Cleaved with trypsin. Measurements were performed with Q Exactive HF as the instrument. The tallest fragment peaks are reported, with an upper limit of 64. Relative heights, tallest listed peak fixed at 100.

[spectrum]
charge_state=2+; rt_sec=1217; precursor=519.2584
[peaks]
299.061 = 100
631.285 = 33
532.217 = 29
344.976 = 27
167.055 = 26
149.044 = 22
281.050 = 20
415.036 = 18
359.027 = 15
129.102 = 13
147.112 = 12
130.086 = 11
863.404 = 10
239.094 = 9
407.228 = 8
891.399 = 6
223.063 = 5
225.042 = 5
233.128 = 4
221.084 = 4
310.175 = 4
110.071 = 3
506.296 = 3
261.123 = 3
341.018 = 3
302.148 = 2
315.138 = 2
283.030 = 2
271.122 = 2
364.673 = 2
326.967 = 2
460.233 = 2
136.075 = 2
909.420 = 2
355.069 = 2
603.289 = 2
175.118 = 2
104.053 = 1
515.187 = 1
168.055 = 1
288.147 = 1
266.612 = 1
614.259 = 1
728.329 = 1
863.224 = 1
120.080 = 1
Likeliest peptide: MREDVPYK
Confidence: 99%
Other contenders: none close
Calculated mass: 1036.5012 Da; Mass error: +1.0 ppm; Matched intensity: 33%; Backbone bonds with an ion: 5 of 7
Annotated peaks: immonium M at 104.053, y(1)-H2O at 129.102, y(1)-NH3 at 130.086, immonium Y at 136.075, y(1) at 147.112, b(4)++ at 266.612, b(2)-NH3 at 271.122, b(2) at 288.147, y(2) at 310.175, b(6)++ at 364.673, y(3) at 407.228, y(4) at 506.296, b(4)-NH3 at 515.187, b(4) at 532.217, a(5) at 603.289, b(5)-NH3 at 614.259, b(5) at 631.285, a(7) at 863.404, b(7) at 891.399